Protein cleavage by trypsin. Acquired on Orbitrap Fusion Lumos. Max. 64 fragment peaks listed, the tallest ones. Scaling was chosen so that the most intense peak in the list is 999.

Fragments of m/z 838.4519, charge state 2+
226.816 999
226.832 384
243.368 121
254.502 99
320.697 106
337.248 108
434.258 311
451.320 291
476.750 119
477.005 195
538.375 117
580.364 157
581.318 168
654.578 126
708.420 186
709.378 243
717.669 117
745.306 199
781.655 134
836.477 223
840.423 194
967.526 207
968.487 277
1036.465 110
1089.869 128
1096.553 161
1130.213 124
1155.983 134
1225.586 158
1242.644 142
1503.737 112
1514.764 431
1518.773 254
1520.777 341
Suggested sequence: (tmtpro)-EFQMQQEK(tmtpro)
P(correct): 0.99
Modifications: a TMTpro tag on the N-terminus and a TMTpro tag on K8 | Calculated monoisotopic mass: 1674.8896 Da | Precursor mass error: -0.2 ppm | Intensity explained: 38% | Bond coverage: 7 of 7 | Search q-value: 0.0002
Peak annotations:
b1	434.26
y1	451.32
b5	968.49
b3	709.38
y4	836.48
y5	967.53
b4	840.42
y3	708.42
b2	581.32
b6	1096.55
b7	1225.59
y2	580.36
y7	1242.64